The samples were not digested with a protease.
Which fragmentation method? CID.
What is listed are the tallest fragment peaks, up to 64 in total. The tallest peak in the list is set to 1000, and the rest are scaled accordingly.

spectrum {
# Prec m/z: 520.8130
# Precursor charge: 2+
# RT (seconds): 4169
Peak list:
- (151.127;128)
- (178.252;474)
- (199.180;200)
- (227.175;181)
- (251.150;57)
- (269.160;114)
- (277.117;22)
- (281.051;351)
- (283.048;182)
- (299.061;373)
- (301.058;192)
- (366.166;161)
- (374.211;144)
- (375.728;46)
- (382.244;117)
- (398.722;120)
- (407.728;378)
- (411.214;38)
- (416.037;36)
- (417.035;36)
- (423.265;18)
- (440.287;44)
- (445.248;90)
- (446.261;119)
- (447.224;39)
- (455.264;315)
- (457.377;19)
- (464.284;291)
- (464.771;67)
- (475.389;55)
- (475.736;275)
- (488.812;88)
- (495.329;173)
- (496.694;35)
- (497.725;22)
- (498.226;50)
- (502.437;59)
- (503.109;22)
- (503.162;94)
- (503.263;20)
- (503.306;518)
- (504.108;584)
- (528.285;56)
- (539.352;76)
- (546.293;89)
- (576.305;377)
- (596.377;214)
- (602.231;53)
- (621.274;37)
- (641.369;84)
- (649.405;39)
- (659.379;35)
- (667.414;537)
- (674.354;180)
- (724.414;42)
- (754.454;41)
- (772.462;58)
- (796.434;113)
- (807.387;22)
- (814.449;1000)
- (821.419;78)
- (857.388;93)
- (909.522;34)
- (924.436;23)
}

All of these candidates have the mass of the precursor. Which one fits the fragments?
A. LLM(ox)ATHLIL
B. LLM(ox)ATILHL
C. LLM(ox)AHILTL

Pick B, LLM(ox)ATILHL.

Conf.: 99%
Interpreted peaks:
- 199.18: a2
- 227.18: b2
- 251.15: y2-H2O
- 269.16: y2
- 374.21: b3
- 375.73: y7-CH4SO²⁺
- 382.24: y3
- 398.72: y7-H2O²⁺
- 407.73: y7²⁺
- 445.25: b4
- 446.26: b8-H2O²⁺
- 455.26: b8²⁺
- 488.81: parent-CH4SO²⁺
- 495.33: y4
- 528.29: b5-H2O
- 546.29: b5
- 596.38: y5
- 641.37: b6-H2O
- 649.41: y6-H2O
- 659.38: b6
- 667.41: y6
- 754.45: b7-H2O
- 772.46: b7
- 796.43: y7-H2O
- 814.45: y7
- 909.52: b8